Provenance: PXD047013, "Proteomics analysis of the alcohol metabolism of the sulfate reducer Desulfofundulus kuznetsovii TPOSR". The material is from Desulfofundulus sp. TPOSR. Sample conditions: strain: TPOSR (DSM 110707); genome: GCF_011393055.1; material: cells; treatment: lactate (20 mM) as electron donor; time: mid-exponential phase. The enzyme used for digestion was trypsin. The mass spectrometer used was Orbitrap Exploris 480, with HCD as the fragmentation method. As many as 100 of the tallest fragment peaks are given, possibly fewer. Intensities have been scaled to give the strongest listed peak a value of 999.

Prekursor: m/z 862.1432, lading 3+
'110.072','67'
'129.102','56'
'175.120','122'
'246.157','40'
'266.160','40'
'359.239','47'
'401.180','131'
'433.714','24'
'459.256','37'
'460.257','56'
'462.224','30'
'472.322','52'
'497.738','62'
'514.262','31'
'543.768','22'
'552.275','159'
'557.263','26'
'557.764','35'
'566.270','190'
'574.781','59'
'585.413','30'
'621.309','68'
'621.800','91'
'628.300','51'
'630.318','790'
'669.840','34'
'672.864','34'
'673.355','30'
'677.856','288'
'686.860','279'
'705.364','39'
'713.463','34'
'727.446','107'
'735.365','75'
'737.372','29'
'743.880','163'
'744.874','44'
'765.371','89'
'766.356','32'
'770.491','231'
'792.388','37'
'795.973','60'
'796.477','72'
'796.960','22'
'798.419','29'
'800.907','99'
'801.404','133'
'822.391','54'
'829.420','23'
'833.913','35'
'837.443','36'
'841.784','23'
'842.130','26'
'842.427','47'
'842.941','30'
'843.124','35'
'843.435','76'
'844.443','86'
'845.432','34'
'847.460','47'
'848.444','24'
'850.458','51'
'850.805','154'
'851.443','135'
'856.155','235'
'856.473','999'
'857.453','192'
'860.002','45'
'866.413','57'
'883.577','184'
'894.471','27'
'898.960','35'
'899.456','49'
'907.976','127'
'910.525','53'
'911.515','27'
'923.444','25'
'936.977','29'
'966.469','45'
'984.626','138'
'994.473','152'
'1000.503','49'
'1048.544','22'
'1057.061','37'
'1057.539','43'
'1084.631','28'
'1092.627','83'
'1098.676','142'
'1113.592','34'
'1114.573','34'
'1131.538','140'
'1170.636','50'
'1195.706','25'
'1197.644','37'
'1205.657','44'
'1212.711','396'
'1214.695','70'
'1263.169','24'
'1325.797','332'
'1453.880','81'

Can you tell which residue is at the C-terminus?
R = arginine.

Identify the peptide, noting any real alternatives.
1) REDLNHTGAHKINNTIGQILLAR | 99%

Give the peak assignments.
110.07 immonium H, 175.12 y1+, 246.16 y2+, 359.24 y3+, 401.18 b3+, 433.71 b7++, 462.22 b8++, 472.32 y4+, 497.74 b9++, 514.26 b4+, 557.26 b10-H2O++, 557.76 b10-NH3++, 566.27 b10++, 585.41 y5+, 621.31 b11-H2O++, 621.80 b11-NH3++, 628.30 b5+, 630.32 b11++, 677.86 b12-H2O++, 686.86 b12++, 713.46 y6+, 727.45 y13++, 735.37 b13-NH3++, 737.37 a6+, 743.88 b13++, 765.37 b6+, 770.49 y7+, 792.39 b14-NH3++, 795.97 y14++, 796.48 y14++ 13C, 800.91 b14++, 801.40 b14++ 13C, 842.43 b15-H2O++, 856.47 prec-NH3+++, 860.00 y16++, 866.41 b7+, 883.58 y8+, 898.96 b16-H2O++, 899.46 b16-NH3++, 907.98 b16++, 910.53 y17++, 923.44 b8+, 984.63 y9+, 994.47 b9+, 1000.50 b18++, 1048.54 b19-NH3++, 1057.06 b19++, 1092.63 y20++, 1098.68 y10+, 1113.59 b20++, 1131.54 b10+, 1205.66 b22++, 1212.71 y11+, 1325.80 y12+, 1453.88 y13+

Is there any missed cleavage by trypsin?
2 found, after R1 and K11.

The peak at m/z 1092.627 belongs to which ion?
That peak, m/z 1092.627, is y20++: the last 20 residues (LNHTGAHKINNTIGQILLAR), charge 2+.

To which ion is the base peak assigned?
The peak at m/z 856.473 is prec-NH3+++: the whole peptide after loss of ammonia.